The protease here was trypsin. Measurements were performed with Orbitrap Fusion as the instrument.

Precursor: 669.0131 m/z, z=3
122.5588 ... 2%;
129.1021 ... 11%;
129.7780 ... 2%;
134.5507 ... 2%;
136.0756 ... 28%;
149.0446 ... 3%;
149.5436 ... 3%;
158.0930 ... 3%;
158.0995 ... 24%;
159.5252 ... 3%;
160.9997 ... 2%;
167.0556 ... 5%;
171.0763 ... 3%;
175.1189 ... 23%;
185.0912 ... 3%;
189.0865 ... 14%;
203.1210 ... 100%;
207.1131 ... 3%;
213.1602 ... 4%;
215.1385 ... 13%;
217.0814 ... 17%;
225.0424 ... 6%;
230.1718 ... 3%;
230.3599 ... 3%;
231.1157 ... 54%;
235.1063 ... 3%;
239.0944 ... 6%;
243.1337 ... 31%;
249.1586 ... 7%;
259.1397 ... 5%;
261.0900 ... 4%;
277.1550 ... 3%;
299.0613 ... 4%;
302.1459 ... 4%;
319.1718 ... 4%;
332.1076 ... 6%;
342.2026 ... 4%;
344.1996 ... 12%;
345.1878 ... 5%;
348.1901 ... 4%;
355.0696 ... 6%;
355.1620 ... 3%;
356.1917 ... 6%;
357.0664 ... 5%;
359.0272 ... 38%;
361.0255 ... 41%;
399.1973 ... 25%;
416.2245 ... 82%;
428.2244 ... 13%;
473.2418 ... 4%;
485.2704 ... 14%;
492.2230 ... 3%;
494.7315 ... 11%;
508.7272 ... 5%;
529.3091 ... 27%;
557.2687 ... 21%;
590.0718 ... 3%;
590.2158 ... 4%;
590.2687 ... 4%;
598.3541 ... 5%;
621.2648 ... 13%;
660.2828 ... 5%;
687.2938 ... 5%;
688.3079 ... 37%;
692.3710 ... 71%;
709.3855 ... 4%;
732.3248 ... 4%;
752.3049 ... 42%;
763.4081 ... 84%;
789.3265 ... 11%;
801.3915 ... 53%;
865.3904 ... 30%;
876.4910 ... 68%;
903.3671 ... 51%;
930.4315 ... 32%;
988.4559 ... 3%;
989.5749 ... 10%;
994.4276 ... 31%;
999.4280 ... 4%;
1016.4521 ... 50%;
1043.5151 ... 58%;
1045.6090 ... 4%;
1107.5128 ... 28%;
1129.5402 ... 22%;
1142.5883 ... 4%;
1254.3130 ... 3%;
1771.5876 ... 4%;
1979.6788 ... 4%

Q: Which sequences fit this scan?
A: SEDAEKENILIAYLPSGR (near certain, 99%)

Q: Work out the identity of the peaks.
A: y1 = 175.1189, y3 = 319.1718, y4 = 416.2245, y5 = 529.3091, y6 = 692.3710, y7 = 763.4081, y8 = 876.4910, y9 = 989.5749, b2 = 217.0814, b3 = 332.1076, b6 = 660.2828, b7 = 789.3265, b8 = 903.3671, b9 = 1016.4521, b9 2+ = 508.7272, b10 = 1129.5402, y1-NH3 = 158.0930, y3-NH3 = 302.1459, y4-NH3 = 399.1973, b9-NH3 = 999.4280, a2 = 189.0865, a9 = 988.4559, internal-PS = 185.0912, internal-AY-CO = 207.1131, internal-AY = 235.1063, internal-YL-CO = 249.1586, internal-YL = 277.1550, internal-IAY = 348.1901, internal-KENI = 485.2704, imm Y = 136.0756